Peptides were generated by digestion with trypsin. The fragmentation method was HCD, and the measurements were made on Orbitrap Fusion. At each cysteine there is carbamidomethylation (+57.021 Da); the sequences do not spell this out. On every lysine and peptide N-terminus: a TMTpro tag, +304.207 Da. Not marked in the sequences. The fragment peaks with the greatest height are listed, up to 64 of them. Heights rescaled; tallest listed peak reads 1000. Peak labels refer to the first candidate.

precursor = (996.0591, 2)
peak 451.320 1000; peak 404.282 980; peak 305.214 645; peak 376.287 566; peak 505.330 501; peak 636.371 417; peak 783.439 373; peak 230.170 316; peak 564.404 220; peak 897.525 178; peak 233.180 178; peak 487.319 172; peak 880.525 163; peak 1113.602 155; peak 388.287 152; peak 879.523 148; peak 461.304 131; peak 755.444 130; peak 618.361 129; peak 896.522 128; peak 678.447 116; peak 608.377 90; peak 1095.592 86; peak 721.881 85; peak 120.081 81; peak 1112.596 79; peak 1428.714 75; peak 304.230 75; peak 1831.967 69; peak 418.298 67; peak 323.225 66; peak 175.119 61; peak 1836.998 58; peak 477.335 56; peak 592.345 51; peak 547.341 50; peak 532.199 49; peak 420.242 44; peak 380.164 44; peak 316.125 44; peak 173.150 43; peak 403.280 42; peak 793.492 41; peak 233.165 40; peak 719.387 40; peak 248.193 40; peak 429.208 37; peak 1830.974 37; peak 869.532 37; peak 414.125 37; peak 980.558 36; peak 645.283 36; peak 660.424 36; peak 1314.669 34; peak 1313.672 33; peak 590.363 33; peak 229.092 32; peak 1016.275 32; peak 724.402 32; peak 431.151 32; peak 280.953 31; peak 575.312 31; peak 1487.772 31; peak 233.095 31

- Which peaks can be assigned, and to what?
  {"imm. F": 120.081, "int. NN": 229.092, "int. TM": 233.095, "whole tag": 305.214, "int. SNN": 316.125, "a1": 376.287, "int. TMF": 380.164, "b1": 404.282, "int. SNNI": 429.208, "int. DSNN": 431.151, "y1": 451.320, "a2": 477.335, "b2-H2O": 487.319, "b2": 505.330, "y2": 564.404, "a3": 608.377, "b3-H2O": 618.361, "b3": 636.371, "y3": 678.447, "a4": 755.444, "b4": 783.439, "y5": 879.523, "y5+i": 880.525, "b5": 896.522, "y7": 1095.592, "b7": 1112.596, "b9": 1313.672, "b9+i": 1314.669}

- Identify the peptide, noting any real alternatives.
  - VTMFLTDSNNIK (99%)

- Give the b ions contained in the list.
  b1, b2, b3, b4, b5, b7 and b9.

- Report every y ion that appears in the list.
  y1, y2, y3, y5 and y7.